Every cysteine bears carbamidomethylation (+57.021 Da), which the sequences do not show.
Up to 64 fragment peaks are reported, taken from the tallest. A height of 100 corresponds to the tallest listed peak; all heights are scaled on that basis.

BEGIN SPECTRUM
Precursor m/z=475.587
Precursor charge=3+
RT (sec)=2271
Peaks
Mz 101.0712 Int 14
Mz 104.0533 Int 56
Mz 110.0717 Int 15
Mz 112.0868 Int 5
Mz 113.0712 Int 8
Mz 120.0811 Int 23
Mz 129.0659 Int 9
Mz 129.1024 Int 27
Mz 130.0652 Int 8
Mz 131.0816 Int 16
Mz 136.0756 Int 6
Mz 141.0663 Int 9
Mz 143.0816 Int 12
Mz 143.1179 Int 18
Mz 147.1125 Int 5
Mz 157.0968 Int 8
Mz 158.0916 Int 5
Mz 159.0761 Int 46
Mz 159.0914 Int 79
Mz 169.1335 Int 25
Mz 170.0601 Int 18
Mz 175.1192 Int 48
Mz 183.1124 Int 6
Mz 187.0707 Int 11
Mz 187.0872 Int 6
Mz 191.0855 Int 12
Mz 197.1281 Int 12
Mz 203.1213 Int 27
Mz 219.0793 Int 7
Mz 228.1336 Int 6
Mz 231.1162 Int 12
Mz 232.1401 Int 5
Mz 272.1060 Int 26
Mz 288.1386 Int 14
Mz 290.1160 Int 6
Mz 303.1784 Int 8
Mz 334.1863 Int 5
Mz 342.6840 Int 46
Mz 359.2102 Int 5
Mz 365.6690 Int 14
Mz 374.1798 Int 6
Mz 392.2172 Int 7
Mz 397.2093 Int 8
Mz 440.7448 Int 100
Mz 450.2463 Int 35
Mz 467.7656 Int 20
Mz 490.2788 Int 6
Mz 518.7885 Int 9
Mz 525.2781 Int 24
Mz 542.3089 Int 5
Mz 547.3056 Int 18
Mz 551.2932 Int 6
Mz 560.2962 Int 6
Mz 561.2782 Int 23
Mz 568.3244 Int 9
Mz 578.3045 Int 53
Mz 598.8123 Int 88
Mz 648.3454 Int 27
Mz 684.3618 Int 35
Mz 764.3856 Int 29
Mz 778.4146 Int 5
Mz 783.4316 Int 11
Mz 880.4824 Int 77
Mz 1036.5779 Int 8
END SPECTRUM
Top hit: ASMVGVPVHCLVR - 99%
Elemental formula: C61H105N19O16S2; Monoisotopic mass: 1423.7428 Da; Intensity explained: 54%; Bond coverage: 9 of 12; Protein match: Polyphosphate kinase (ppk, Q0RDL0); Residues: 593-605; Neutral mass: 1423.739 Da; Stretches of unproven order: A1-S2, C10-V12
Peak assignments: 104.0533: Imm-M; 110.0717: Imm-H; 112.0868: Imm-R-NH3; 129.1024: internal-VG-CO; 131.0816: a2; 141.0663: b2-H2O; 157.0968: internal-VG; 158.0916: y1-NH3; 159.0761: b2; 169.1335: internal-VP-CO; 175.1192: y1; 191.0855: internal-SM-CO; 197.1281: internal-VP; 203.1213: internal-MV-CO; 219.0793: internal-SM; 231.1162: internal-MV; 272.1060: b3-H2O; 288.1386: internal-MVG; 290.1160: b3; 334.1863: internal-PVH; 342.6840: y5 2+; 392.2172: y6 2+; 440.7448: y7 2+; 490.2788: y8 2+; 518.7885: y9 2+; 547.3056: y4; 568.3244: y10 2+; 684.3618: y5; 783.4316: y6; 880.4824: y7; 1036.5779: y9

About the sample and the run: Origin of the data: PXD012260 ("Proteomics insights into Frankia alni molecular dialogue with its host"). The sample was sourced from Frankia alni ACN14a. Conditions of this sample: strain: ACN14a. Peptides were generated by digestion with trypsin. Source instrument: Q Exactive.